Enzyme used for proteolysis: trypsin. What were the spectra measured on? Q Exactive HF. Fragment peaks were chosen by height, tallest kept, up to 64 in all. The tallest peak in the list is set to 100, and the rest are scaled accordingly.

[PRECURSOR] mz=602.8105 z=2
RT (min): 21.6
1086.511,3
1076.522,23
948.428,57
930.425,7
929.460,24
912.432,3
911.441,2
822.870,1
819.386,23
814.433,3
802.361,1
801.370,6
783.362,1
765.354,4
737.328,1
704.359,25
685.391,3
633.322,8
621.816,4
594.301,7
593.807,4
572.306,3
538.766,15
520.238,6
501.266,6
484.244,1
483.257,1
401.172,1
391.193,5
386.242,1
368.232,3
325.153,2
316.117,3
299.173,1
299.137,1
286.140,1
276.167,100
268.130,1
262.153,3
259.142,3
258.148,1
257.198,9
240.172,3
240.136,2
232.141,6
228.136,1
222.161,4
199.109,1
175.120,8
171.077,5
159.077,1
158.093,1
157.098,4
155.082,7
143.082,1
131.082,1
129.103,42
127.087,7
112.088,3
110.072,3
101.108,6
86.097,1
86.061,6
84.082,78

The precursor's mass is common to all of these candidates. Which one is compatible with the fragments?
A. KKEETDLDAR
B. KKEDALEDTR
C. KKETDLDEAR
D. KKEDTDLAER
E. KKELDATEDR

The peptide is KKEDALEDTR (B).

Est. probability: 99%
Ions assigned: 84.082 [Imm-K-NH3] | 86.097 [Imm-L/I] | 101.108 [a1] | 112.088 [Imm-R-NH3] | 158.093 [y1-NH3] | 175.120 [y1] | 240.136 [int. KE-H2O] | 240.172 [b2-NH3] | 257.198 [b2] | 258.148 [int. KE] | 259.142 [y2-NH3] | 276.167 [y2] | 316.117 [int. EDA] | 368.232 [b3-H2O] | 386.242 [b3] | 391.193 [y3] | 483.257 [b4-H2O] | 484.244 [b4-NH3] | 501.266 [b4] | 520.238 [y4] | 538.766 [y9^2] | 572.306 [b5] | 593.807 [precursor-H2O^2] | 594.301 [precursor-NH3^2] | 633.322 [y5] | 685.391 [b6] | 704.359 [y6] | 801.370 [y7-H2O] | 802.361 [y7-NH3] | 814.433 [b7] | 819.386 [y7] | 911.441 [b8-H2O] | 912.432 [b8-NH3] | 929.460 [b8] | 930.425 [y8-H2O] | 948.428 [y8] | 1076.522 [y9]